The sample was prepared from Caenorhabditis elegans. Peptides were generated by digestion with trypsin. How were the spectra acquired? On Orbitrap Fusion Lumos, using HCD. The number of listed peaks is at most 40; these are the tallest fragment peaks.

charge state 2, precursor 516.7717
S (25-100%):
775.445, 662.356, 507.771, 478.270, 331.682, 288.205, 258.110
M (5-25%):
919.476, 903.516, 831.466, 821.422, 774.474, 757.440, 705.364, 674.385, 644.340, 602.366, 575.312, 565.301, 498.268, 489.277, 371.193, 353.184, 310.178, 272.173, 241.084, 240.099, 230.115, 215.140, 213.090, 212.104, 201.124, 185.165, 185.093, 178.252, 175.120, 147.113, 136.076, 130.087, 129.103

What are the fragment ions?
147.11,y1 +K
310.18,y2 +Y
478.27,y4 +PA
565.30,y5 +S
662.36,y6 +P
331.68,y6^2+
775.45,y7 +I
258.11,b2 +QE
371.19,b3 +I
129.10,y1-H2O
130.09,y1-NH3
644.34,y6-H2O
240.10,b2-H2O
241.08,b2-NH3
353.18,b3-H2O
705.36,b7-H2O
230.12,a2
507.77,parent-H2O^2+
185.09,internal PS
136.08,Imm-Y

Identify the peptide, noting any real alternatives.
QEIPSPAYK (near certain)

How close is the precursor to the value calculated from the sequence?
Calculated m/z: 516.7717; error: +0.1 ppm.

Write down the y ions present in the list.
y1, y2, y4, y5, y6 and y7.

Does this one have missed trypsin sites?
Missed sites: 0.